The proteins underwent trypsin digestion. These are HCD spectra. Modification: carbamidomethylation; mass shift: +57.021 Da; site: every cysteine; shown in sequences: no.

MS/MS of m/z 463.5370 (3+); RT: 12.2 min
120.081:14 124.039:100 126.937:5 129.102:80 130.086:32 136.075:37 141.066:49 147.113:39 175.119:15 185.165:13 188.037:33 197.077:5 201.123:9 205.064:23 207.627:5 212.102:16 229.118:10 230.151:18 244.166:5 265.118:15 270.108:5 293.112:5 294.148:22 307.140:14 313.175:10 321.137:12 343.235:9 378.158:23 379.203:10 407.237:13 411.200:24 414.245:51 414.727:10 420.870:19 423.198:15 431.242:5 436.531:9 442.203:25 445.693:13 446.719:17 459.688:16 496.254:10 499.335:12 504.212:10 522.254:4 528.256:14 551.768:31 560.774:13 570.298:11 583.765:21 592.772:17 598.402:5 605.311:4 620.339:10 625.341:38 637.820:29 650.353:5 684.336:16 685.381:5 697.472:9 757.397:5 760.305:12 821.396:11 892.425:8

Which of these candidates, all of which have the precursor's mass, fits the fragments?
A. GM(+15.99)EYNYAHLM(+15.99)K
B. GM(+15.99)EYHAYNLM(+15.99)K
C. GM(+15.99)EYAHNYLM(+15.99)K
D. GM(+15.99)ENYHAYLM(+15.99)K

C.

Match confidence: 0.99
Explained peaks: {"129.102": "y1-H2O+", "141.066": "b2-CH4SO+", "147.113": "y1+", "136.075": "imm(Y)", "130.086": "y1-NH3+", "442.203": "precursor-CH4SO+++", "411.200": "y6++", "205.064": "b2+", "294.148": "y2+", "583.765": "y9-H2O++", "230.151": "y2-CH4SO+", "446.719": "y7++", "592.772": "y9++", "684.336": "y5+", "528.256": "y8++", "560.774": "y9-CH4SO++", "407.237": "y3+", "570.298": "y4+", "821.396": "y6+", "620.339": "y5-CH4SO+", "496.254": "y8-CH4SO++", "379.203": "y6-CH4SO++", "504.212": "b5-CH4SO+", "343.235": "y3-CH4SO+", "892.425": "y7+", "757.397": "y6-CH4SO+", "270.108": "b3-CH4SO+"}